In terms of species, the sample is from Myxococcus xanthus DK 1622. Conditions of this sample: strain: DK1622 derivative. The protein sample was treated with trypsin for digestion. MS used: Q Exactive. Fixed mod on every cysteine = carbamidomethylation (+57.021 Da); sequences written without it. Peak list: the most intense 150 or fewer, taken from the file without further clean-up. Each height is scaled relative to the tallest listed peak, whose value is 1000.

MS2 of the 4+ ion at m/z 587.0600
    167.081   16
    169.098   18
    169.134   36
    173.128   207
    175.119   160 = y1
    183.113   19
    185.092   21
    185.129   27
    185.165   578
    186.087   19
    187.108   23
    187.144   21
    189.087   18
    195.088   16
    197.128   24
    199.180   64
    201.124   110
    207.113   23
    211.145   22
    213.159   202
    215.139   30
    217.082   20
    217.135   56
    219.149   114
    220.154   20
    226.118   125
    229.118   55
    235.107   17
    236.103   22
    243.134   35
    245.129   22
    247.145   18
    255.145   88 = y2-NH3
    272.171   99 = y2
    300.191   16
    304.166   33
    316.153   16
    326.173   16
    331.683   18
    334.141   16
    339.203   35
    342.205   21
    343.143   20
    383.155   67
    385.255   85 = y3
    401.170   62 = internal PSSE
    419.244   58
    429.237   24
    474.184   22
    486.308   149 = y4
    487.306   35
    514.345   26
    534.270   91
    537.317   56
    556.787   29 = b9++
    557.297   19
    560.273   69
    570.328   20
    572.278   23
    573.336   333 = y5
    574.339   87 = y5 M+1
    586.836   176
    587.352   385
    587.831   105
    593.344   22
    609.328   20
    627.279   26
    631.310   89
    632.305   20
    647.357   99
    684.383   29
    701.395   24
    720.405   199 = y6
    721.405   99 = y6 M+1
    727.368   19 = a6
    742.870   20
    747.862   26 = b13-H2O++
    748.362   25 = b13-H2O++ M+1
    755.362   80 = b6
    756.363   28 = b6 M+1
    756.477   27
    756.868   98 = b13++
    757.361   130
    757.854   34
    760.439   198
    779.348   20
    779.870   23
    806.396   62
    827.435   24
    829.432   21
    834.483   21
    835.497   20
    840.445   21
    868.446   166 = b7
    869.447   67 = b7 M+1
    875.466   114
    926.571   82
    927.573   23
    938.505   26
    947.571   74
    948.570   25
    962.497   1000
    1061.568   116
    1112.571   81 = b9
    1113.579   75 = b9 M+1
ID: IGYFHHIPFPSSEIFSTLPR
How sure: high
Calculated monoisotopic mass: 2344.2004 Da
Precursor mass error: +4.5 ppm
Intensity explained: 26%
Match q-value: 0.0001
Neutral mass: 2344.211 Da